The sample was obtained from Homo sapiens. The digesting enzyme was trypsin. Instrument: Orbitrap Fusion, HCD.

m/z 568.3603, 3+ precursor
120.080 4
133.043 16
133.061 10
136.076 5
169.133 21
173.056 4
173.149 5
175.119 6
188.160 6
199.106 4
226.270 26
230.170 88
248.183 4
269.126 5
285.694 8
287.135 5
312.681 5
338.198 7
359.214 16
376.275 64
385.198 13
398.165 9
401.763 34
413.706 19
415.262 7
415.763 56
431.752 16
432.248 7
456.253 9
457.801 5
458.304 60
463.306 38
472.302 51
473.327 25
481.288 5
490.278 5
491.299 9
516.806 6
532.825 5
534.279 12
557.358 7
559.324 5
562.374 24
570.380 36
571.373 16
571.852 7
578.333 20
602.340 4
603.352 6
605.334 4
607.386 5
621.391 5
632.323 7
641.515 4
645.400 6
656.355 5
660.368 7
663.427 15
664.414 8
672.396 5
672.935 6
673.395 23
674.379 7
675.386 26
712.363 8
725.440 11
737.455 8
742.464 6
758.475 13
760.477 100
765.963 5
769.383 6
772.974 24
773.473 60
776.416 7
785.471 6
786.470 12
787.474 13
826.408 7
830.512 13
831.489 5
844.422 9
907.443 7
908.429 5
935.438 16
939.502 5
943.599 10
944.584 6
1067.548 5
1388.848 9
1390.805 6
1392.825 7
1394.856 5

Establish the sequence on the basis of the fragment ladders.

Since the precursor at m/z 568.3603 has charge 3+, its neutral mass is 1702.059 Da.

With water plus a proton (19.018) as the starting point, the y ladder from the C-terminus reads:
y1 376.275: +357.257 = K(+229.16)
y2 463.306: +87.031 = S
y3 562.374: +99.068 = V
y4 663.427: +101.053 = T
y5 760.477: +97.050 = P
Remainder from the last y ion to MH+: 942.59 = an unassigned stretch

The b-ion series, read from the N-terminus, with a start of 1.007 (one proton):
b1 359.214: +358.207 = E with the terminal +229.16
b3 830.512: +471.298 = a gap that could be K(+229.16) + N
b4 943.599: +113.087 = L/I

Sequence with mass gaps: [TMT6plex]-E[471.298]LPTVSK[TMT6plex]. Mass does not tell L from I, so L stands for either.

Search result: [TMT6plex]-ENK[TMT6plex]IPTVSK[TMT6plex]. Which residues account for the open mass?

471.298 = NK[TMT6plex] (calculated 471.301)
The peptide's calculated mass is 1702.060 Da.

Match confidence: 0.99
What each peak is: tag ion at 230.170; b1 at 359.214; y1 at 376.275; b3++ at 415.763; y2 at 463.306; b4++ at 472.302; y3 at 562.374; y4 at 663.427; b8++ at 664.414; y8++ at 672.935; y5-H2O at 742.464; y5 at 760.477; b3 at 830.512; b4 at 943.599